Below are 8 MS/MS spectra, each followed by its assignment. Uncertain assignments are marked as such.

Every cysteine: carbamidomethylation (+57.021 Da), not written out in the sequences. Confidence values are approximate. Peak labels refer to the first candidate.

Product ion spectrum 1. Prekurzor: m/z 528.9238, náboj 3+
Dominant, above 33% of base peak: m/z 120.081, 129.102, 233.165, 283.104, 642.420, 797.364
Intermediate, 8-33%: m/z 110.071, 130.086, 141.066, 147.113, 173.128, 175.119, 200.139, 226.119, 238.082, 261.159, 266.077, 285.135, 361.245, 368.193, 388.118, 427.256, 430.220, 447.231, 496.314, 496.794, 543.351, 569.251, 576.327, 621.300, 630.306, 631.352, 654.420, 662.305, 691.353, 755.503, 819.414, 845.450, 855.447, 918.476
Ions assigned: 175.119 -> y1, 576.327 -> y4, 691.353 -> y5, 819.414 -> y6, 918.476 -> y7, 662.305 -> y10 2+, 261.159 -> b2, 430.220 -> y3-H2O, 630.306 -> y10-CH4SO 2+, 233.165 -> a2, 120.081 -> imm. F
Proposed peptides:
  FLEEM[+15.9949]VQDKW[+15.9949]AR as its M+1 isotope - almost certain, 99%
Formula: C70H106N18O22S
Explained intensity: 35%
Bond coverage: 6 of 11

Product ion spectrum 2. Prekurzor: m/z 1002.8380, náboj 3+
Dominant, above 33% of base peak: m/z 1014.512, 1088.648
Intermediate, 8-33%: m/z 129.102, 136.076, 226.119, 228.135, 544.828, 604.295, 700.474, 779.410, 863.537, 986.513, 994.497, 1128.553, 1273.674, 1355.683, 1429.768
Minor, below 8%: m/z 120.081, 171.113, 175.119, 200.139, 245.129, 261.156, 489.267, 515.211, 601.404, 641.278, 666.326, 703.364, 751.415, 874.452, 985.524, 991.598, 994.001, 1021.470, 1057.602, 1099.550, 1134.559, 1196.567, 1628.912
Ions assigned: none made
Proposed peptides: none found

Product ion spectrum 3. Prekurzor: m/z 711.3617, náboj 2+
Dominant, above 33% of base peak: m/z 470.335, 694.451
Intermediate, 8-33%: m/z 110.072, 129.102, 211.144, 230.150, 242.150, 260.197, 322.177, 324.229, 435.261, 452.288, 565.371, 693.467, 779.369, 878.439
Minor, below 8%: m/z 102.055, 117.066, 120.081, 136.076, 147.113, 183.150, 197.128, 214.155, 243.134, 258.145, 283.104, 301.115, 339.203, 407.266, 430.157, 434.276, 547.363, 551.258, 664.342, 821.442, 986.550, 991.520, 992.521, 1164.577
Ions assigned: none made
Proposed peptides: no confident match

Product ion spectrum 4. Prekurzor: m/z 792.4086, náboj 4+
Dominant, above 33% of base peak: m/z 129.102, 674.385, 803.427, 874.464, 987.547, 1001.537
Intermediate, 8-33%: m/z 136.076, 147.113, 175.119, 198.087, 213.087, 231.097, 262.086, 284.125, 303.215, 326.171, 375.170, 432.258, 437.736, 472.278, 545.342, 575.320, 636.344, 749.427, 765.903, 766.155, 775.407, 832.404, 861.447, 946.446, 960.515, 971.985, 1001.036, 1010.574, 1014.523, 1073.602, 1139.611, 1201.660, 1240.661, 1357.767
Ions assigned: none made
Proposed peptides: unknown

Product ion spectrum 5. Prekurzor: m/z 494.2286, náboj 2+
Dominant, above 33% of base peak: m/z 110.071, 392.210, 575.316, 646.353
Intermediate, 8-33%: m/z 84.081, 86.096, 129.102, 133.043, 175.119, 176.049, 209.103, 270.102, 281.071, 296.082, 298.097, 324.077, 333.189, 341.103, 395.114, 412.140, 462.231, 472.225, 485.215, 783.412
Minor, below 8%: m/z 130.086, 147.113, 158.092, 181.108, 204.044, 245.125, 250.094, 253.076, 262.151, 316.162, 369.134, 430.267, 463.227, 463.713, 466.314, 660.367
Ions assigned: 175.119 -> y1, 262.151 -> y2, 333.189 -> y3, 462.231 -> y4, 575.316 -> y5, 646.353 -> y6, 783.412 -> y7, 392.210 -> y7 2+, 158.092 -> y1-NH3, 245.125 -> y2-NH3, 316.162 -> y3-NH3, 181.108 -> HA-CO internal, 209.103 -> HA internal, 86.096 -> imm. L/I, 110.071 -> imm. H, 133.043 -> imm. C(cam), 463.227 -> y4 isotope
Proposed peptides:
  [+42.0106]-CHALEASR as its M+2 isotope - highly likely, 90%
Formula: C39H64N14O14S
Explained intensity: 63%
Bond coverage: 7 of 7

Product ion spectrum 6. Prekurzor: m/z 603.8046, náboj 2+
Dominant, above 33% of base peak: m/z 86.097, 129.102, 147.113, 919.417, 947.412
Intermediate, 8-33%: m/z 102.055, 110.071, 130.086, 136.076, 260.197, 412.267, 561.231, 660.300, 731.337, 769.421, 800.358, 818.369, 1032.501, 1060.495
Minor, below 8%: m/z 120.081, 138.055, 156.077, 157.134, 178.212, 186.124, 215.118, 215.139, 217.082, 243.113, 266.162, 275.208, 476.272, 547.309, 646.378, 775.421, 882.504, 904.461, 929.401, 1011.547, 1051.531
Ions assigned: none made
Proposed peptides: unknown

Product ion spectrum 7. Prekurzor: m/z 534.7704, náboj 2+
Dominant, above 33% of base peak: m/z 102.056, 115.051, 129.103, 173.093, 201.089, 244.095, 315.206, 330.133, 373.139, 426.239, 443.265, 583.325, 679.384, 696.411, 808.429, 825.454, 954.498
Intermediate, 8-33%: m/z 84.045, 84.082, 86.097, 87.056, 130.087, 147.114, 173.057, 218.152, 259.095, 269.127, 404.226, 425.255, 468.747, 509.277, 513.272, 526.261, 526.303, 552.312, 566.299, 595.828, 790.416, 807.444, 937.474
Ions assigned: none made
Proposed peptides: no peptide assigned

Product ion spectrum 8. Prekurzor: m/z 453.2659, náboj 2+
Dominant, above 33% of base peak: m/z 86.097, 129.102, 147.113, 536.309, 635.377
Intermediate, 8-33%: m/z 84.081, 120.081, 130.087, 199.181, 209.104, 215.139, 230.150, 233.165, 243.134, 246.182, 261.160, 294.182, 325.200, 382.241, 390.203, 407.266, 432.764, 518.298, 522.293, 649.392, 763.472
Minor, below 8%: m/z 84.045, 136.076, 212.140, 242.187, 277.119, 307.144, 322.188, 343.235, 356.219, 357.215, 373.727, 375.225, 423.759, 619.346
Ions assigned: 147.113 -> y1, 294.182 -> y2, 407.266 -> y3, 522.293 -> y4, 635.377 -> y5, 129.102 -> y1-H2O, 130.087 -> y1-NH3, 233.165 -> IF-CO internal, 261.160 -> IF internal, 84.081 -> imm. K-NH3, 86.097 -> imm. L/I, 120.081 -> imm. F
Proposed peptides:
  [+42.0106]-INIDIFK as its M+1 isotope - highly likely, 90%
Formula: C43H69N9O12
Explained intensity: 59%
Bond coverage: 5 of 6

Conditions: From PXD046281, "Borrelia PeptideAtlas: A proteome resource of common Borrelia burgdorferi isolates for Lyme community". Sample: Borreliella burgdorferi. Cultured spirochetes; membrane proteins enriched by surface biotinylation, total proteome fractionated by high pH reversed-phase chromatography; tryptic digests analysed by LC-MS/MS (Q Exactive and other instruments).